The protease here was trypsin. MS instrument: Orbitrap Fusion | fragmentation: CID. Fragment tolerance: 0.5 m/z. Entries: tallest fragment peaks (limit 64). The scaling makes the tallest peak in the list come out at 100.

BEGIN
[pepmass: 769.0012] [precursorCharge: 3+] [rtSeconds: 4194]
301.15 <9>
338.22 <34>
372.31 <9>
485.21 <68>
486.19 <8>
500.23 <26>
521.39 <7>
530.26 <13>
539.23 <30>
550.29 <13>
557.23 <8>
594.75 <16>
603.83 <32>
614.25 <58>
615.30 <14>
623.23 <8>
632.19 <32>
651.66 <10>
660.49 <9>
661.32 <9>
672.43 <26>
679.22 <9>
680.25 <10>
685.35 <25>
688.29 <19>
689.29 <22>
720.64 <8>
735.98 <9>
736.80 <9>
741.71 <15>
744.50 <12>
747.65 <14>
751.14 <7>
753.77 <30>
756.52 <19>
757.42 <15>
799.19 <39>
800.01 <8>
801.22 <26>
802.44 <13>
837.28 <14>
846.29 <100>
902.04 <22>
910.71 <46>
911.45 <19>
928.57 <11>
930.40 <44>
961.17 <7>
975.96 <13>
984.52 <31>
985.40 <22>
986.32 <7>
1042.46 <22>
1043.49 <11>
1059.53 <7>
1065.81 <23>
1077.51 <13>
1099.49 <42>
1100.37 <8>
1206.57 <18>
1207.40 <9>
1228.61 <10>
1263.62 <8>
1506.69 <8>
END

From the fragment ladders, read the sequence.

The precursor at m/z 769.0012 with charge 3+ has a neutral mass of 2303.982 Da.

Here is the y series, read from the C-terminus and starting from water plus a proton (19.018):
y2 338.22: +319.20 = a gap consistent with R + Y
y3 485.21: +146.99 = F
y4 614.25: +129.04 = E
y5 685.35: +71.10 = A
y6 799.19: +113.84 = N
y(n) 985.40: +186.21 = a gap consistent with W, or A + D, or E + G, or S + V
y(n) 1042.46: +57.06 = G
y(n) 1099.49: +57.03 = G
y(n) 1228.61: +129.12 = E
Final y -> MH+: 1076.38 = an unassigned stretch

Series: b; read from: N-terminus; start: a proton (1.007):
b1 301.15: +300.14 = A with the terminal +229.16
b2 372.31: +71.16 = A
b(n) 500.23: +127.92 = a gap consistent with Q, or A + G
b(n) 557.23: +57.00 = G
b(n) 672.43: +115.20 = D
b(n) 801.22: +128.79 = E
b(n) 930.40: +129.18 = E
b(n) 1077.51: +147.11 = perhaps F, or M(+15.99)
b(n) 1206.57: +129.06 = E
b(n) 1263.62: +57.05 = G
b(n) 1506.69: +243.07 = a gap consistent with D + Q, or E + N, or G + W, or R + S

These singly charged ions give only part of the sequence: [TMT6plex]-AA(127.92 Da)GDEE(147.11 Da)EGG(186.21 Da)NAEF(319.20 Da).

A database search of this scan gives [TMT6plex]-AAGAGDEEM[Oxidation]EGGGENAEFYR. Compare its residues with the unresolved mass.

GA accounts for the 127.92 gap (calc. 128.059).
M[Oxidation] accounts for the 147.11 gap (calc. 147.035).
GE accounts for the 186.21 gap (calc. 186.064).
YR accounts for the 319.20 gap (calc. 319.164).
Whole peptide: calculated 2303.980 Da, measured 2303.982.

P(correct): 99%
Fragment ions: b1 (301.15), y2 (338.22), b2 (372.31), y3 (485.21), y3 isotope (486.19), b4 (500.23), b9 2+ or b5-H2O (539.23), y10 2+ (550.29), b5 (557.23), b10-H2O 2+ (594.75), b10 2+ (603.83), y4 (614.25), y4 isotope (615.30), b11-H2O 2+ (623.23), b11 2+ (632.19), b6 (672.43), y12-H2O 2+ (679.22), y5 (685.35), y12 2+ (688.29), b13 2+ (689.29), b14 2+ (753.77), y6 (799.19), y6 isotope (800.01), b7 (801.22), b16-H2O 2+ (837.28), b16 2+ (846.29), b17-H2O 2+ (902.04), b17 2+ (910.71), b8 (930.40), b18 2+ (984.52), y8 (985.40), y8 isotope (986.32), y9 (1042.46), y9 isotope (1043.49), b9-H2O (1059.53), b19 2+ (1065.81), b9 (1077.51), y10 (1099.49), y10 isotope (1100.37), b10 (1206.57), b10 isotope (1207.40), y11 (1228.61), b11 (1263.62), b14 (1506.69)